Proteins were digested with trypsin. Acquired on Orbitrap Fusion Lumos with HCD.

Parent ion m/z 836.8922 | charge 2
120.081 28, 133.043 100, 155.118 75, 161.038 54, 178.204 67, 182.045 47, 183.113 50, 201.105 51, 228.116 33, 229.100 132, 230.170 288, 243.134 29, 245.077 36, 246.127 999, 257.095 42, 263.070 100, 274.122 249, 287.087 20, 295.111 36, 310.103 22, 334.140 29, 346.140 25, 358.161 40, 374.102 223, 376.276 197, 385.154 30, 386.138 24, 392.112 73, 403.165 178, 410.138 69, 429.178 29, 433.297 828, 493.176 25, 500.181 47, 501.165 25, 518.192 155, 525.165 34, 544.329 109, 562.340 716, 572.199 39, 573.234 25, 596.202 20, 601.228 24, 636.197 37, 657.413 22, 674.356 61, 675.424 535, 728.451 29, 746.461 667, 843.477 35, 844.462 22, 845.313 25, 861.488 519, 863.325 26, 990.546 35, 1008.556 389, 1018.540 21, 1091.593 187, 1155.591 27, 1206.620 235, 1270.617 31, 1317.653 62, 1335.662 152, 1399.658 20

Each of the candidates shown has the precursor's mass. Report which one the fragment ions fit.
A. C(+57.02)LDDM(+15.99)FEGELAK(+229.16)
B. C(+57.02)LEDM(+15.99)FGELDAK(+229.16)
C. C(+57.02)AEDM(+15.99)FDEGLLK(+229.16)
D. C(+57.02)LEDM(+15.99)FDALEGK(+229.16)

D, peptide C(+57.02)LEDM(+15.99)FDALEGK(+229.16). The number of matched b and y ions is 4 for A, 11 for B, 1 for C and 13 for D.

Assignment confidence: 99%
Assigned peaks:
  120.081 immonium F
  133.043 a1
  230.170 whole tag
  243.134 int. LE
  245.077 int. ED
  246.127 a2
  263.070 int. DM(+15.99)
  274.122 b2
  295.111 int. M(+15.99)F
  334.140 int. FDA
  358.161 int. LED
  374.102 int. EDM(+15.99)-18
  376.276 y1
  385.154 b3-18
  392.112 int. EDM(+15.99)
  403.165 b3
  410.138 int. DM(+15.99)F
  433.297 y2
  500.181 b4-18
  518.192 b4
  525.165 int. DM(+15.99)FD
  544.329 y3-18
  562.340 y3
  601.228 b5-64
  657.413 y4-18
  675.424 y4
  728.451 y5-18
  746.461 y5
  843.477 y6-18
  844.462 y6-17
  861.488 y6
  863.325 b7-64
  990.546 y7-18
  1008.556 y7
  1091.593 y8-64
  1155.591 y8
  1206.620 y9-64
  1270.617 y9
  1335.662 y10-64
  1399.658 y10